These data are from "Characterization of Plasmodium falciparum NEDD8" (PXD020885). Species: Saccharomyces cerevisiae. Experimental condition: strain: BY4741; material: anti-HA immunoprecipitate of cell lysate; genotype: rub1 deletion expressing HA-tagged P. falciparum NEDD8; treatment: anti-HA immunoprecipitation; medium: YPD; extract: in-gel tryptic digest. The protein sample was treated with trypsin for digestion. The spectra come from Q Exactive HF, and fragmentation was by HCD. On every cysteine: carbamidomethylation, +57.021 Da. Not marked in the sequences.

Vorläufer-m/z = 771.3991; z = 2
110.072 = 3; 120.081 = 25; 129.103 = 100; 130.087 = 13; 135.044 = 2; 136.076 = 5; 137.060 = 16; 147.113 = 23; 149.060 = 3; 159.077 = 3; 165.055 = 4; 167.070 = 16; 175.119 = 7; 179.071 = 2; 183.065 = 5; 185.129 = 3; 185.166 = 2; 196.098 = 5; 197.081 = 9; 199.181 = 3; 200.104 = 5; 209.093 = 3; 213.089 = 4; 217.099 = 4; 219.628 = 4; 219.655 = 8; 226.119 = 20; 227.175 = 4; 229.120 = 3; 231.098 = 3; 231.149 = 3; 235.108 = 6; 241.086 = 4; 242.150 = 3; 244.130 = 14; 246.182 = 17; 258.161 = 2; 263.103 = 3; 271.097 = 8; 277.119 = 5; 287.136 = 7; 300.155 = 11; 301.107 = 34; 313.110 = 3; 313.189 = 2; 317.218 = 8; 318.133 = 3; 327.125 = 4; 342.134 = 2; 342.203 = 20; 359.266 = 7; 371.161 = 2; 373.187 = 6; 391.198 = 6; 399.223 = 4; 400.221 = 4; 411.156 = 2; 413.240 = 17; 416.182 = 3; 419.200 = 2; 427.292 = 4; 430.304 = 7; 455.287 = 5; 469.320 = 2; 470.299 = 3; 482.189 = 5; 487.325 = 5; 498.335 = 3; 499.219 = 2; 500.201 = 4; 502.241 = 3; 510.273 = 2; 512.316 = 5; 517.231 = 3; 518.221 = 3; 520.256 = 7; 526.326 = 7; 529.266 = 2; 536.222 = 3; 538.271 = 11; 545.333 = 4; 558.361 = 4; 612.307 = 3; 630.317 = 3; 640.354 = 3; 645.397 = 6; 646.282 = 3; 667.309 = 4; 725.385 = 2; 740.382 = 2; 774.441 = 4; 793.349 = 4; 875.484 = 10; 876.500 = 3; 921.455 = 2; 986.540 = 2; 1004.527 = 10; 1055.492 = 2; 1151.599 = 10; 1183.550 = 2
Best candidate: FDKFETESAQLVK
Confidence in the match: 0.99
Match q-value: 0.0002 | Organism: Saccharomyces cerevisiae
Peak identities:
imm(F) 120.081
y1-H2O 129.103
y1-NH3 130.087
y1 147.113
a2 235.108
y2 246.182
b2 263.103
int SAQ 287.136
int AQL 313.189
int TES 318.133
y3 359.266
b3-H2O 373.187
b3 391.198
int SAQL 400.221
y4-NH3 470.299
y4 487.325
a4 510.273
b4-H2O 520.256
b4 538.271
y5 558.361
y11++ 640.354
y6 645.397
b5 667.309
y7 774.441
y8 875.484
y9 1004.527
y10 1151.599